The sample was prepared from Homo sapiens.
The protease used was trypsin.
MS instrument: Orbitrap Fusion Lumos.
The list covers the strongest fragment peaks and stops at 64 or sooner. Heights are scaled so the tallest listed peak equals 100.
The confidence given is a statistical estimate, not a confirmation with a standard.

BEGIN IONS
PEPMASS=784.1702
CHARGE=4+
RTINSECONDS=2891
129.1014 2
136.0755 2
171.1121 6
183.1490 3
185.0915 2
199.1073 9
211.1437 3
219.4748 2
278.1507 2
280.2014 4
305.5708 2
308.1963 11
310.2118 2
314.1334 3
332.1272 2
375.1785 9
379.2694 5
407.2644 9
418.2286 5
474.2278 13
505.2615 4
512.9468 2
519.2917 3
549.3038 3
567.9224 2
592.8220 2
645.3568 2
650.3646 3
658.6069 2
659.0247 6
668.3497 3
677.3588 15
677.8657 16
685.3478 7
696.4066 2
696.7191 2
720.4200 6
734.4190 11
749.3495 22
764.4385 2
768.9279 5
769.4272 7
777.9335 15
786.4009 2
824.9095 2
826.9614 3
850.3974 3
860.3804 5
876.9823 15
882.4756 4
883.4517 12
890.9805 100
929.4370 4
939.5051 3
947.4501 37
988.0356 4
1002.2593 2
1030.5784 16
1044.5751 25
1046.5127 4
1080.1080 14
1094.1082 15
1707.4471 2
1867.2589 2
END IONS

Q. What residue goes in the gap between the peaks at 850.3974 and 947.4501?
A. Delta = 97.0527; match: proline (P) (residue mass 97.0528).

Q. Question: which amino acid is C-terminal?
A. K, that is, lysine.

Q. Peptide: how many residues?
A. Length: 29 residues.

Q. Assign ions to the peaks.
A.
mz,ion
418.2286,y4+
505.2615,y5+ +S
749.3495,y7+ +PM[Oxidation]
375.1785,y7++
850.3974,y8+ +T
947.4501,y9+ +P
474.2278,y9++
1046.5127,y10+ +V
677.3588,y13++ +PPL
549.3038,b9++
592.8220,b10++ +S
734.4190,b13++ +IGI
777.9335,b14++ +S
890.9805,b16++ +PE
939.5051,b17++ +P
988.0356,b18++ +P
659.0247,b18+++
1044.5751,b19++ +L
696.7191,b19+++
1094.1082,b20++ +V
129.1014,y1-H2O+
685.3478,y7-CH4SO+
786.4009,y8-CH4SO+
883.4517,y9-CH4SO+
929.4370,y9-H2O+
645.3568,y13-CH4SO++
668.3497,y13-H2O++
824.9095,y16-H2O++
768.9279,b14-H2O++
769.4272,b14-NH3++
882.4756,b16-NH3++
171.1121,internal-IG
183.1490,internal-PL-CO
185.0915,internal-SP
199.1073,internal-PT
211.1437,internal-PL
308.1963,internal-PPL
310.2118,internal-PLV
314.1334,internal-SPE
332.1272,internal-PM[Oxidation]S
407.2644,internal-PPLV
677.8657,y13++ isotope

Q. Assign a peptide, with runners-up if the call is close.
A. RRETEALLQSIGISPEPPLVPTPM[Oxidation]SPSSK, probability 0.99

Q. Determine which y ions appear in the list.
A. y4, y5, y7, y8, y9, y10 and y13.

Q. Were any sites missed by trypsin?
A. Missed cleavages: 2; C-terminal to R1 and R2.

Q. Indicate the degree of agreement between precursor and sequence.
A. Theoretical m/z = 784.1695, thus error = +0.9 ppm.